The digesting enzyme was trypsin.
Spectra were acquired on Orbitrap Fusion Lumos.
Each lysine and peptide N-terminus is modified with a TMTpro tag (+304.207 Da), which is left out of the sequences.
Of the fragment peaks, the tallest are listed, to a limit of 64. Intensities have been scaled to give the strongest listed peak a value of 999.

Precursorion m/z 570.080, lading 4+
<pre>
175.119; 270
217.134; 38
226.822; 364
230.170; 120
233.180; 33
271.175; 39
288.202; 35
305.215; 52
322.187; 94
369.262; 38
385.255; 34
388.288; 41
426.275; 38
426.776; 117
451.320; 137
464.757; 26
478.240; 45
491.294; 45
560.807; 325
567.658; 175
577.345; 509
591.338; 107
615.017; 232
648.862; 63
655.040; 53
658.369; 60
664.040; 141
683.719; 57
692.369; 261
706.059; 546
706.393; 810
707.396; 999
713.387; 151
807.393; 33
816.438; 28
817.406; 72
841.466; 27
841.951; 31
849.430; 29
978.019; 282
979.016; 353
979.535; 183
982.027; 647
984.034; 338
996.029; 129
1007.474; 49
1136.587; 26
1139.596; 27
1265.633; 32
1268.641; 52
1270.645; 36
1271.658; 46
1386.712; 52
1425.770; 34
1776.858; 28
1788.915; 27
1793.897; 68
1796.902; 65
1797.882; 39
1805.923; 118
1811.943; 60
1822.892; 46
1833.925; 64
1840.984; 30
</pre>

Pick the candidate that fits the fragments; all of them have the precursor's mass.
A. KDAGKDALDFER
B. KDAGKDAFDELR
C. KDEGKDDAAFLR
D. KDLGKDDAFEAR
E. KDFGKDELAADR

Final answer: C, KDEGKDDAAFLR.

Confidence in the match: firm
Fragment annotation:
| m/z | ion |
|---|---|
| 175.119 | y1 |
| 271.175 | y2-NH3 |
| 288.202 | y2 |
| 305.215 | tag ion |
| 369.262 | b1++ |
| 426.776 | b2++ |
| 491.294 | b3++ |
| 567.658 | b7+++ |
| 577.345 | y5 |
| 591.338 | b8+++ |
| 615.017 | b9+++ |
| 648.862 | y9++ |
| 664.040 | b10+++ |
| 692.369 | y6 |
| 713.387 | y10++ |
| 807.393 | y7 |
| 1425.770 | y10 |